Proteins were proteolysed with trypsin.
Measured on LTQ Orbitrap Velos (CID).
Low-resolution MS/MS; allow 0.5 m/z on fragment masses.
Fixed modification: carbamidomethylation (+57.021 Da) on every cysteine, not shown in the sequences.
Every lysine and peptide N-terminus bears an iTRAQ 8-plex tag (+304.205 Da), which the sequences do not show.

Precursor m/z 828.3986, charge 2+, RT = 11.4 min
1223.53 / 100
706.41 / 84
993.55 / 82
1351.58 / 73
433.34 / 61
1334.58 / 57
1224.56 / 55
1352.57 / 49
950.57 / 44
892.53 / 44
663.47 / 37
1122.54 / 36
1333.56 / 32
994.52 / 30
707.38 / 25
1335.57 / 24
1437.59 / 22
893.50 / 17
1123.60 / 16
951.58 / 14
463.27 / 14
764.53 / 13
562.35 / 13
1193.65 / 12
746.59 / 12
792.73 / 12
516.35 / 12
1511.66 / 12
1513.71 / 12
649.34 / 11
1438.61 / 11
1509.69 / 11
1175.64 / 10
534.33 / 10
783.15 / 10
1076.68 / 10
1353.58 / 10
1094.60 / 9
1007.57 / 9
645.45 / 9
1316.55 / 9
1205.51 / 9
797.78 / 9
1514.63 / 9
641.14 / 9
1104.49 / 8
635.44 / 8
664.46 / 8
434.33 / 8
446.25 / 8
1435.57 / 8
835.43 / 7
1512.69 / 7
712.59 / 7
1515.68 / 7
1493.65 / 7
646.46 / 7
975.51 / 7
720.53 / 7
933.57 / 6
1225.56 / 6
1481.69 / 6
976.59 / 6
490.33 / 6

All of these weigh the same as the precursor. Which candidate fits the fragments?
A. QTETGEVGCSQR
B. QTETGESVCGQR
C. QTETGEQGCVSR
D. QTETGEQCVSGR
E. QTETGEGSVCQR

E; QTETGEGSVCQR. Looking at matched b and y ions, we get 14 for A, 14 for B, 13 for C, 13 for D and 20 for E.

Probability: 0.99
Ion assignments: b1 433.34, b1 M+1 434.33, y3-NH3 446.25, y3 463.27, b2-H2O 516.35, b2 534.33, y4 562.35, a3 635.44, b3-H2O 645.45, y5 649.34, b3 663.47, b3 M+1 664.46, y6 706.41, y6 M+1 707.38, b4-H2O 746.59, b4 764.53, y7 835.43, y8 892.53, y8 M+1 893.50, b6-NH3 933.57, b6 950.57, b6 M+1 951.58, y9-H2O 975.51, y9 993.55, y9 M+1 994.52, b7 1007.57, b8-H2O 1076.68, b8 1094.60, y10-H2O 1104.49, y10 1122.54, y10 M+1 1123.60, b9-H2O 1175.64, b9 1193.65, y11-H2O 1205.51, y11 1223.53, y11 M+1 1224.56, b11 1481.69